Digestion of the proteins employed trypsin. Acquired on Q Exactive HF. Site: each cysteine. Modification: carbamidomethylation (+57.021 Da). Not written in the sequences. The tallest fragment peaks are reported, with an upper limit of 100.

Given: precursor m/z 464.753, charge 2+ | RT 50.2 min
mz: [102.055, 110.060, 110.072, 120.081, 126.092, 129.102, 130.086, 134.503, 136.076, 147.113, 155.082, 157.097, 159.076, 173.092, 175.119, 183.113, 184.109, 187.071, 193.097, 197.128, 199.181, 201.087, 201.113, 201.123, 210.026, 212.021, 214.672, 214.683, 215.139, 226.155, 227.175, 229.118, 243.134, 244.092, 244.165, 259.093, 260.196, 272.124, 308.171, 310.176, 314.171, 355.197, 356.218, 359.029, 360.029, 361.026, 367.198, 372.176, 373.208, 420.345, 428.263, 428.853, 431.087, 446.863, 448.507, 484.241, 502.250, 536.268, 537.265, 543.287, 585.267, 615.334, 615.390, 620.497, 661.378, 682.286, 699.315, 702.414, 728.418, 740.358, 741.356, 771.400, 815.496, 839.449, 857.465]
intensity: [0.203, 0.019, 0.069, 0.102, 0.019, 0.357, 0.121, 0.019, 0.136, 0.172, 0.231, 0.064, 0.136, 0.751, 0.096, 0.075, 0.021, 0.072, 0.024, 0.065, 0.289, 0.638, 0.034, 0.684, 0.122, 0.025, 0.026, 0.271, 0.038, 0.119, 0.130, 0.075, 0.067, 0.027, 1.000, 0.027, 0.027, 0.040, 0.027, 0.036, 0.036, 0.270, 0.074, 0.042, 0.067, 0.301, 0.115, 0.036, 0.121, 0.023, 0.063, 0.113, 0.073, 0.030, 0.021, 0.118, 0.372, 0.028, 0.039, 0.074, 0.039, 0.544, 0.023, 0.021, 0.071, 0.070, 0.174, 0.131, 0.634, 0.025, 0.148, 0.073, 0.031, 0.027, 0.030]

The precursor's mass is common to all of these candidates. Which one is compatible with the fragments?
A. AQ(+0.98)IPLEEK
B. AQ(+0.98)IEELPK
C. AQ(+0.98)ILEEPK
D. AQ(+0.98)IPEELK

Answer: C
Matching the b and y ions to the spectrum gives 7 for A, 8 for B, 10 for C and 8 for D.

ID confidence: 99%
Marked peaks: y1 at 147.113, y2 at 244.165, y3 at 373.208, y4 at 502.250, y5 at 615.334, y5 2+ at 308.171, y6 at 728.418, y7 at 857.465, b2 at 201.087, b3 at 314.171, y1-H2O at 129.102, y1-NH3 at 130.086, y2-H2O at 226.155, y3-H2O at 355.197, y4-H2O at 484.241, y7-H2O at 839.449, a2 at 173.092, internal IL-CO at 199.181, internal Q(+0.98)I-CO at 215.139, internal IL at 227.175, internal Q(+0.98)I at 243.134, internal EE at 259.093, internal Q(+0.98)IL at 356.218, internal LEE at 372.176, imm E at 102.055